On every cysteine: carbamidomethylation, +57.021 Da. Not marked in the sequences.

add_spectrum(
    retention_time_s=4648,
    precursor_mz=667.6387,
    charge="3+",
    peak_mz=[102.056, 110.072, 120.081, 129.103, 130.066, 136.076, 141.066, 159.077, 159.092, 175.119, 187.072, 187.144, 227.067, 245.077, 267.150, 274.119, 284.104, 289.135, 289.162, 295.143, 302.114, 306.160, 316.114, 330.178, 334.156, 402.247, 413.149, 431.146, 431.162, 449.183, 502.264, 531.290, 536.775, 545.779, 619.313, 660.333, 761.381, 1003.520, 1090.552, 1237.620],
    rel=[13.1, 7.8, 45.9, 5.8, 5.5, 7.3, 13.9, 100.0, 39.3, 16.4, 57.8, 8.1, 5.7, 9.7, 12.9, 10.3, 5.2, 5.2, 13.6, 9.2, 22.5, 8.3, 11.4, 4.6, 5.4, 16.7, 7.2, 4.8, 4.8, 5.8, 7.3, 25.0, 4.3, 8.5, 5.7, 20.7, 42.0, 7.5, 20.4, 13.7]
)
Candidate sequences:
#1 DAEDWFFSK[+114.0429]TEELNR - confident
Precursor mass error: +1.5 ppm
Share of listed intensity explained: 89%
Cleavages seen: 12 of 14
Protein match: Keratin, type I cytoskeletal 17 (KRT17, Q04695)
Precursor neutral mass: 1999.894 Da
Order not shown by the fragments: D1-A2, W5-F6
Peak annotations: a2 at 159.077, b2 at 187.072, F immonium at 120.081, y6 at 761.381, W immonium at 159.092, y4 at 531.290, internal DW at 302.114, y5 at 660.333, y8 at 1090.552, y3 at 402.247, y1 at 175.119, y9 at 1237.620, y2 at 289.162, E immonium at 102.056, internal FF-CO at 267.150, b3 at 316.114, internal DW-CO at 274.119, internal ED at 245.077, internal FF at 295.143, y8++ at 545.779, internal WF-CO at 306.160, y7 at 1003.520, y7++ at 502.264, internal DWF at 449.183, y9++ at 619.313, internal ED-H2O at 227.067, internal WF at 334.156, b4 at 431.146, internal SK[+114.0429] at 330.178, y8-H2O++ at 536.775

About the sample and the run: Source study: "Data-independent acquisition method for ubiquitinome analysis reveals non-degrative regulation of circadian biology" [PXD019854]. This one is from Homo sapiens. Sample details: strain: U2OS; material: cells; treatment: MG132 (proteasome inhibitor); dose: 10 µM; time: 4 h; medium: DMEM with 10% fetal bovine serum; extract: diGly (K-ε-GG) antibody enrichment; fraction: pool P2. Proteolysis was carried out with trypsin. Instrument = Q Exactive; fragmentation = HCD.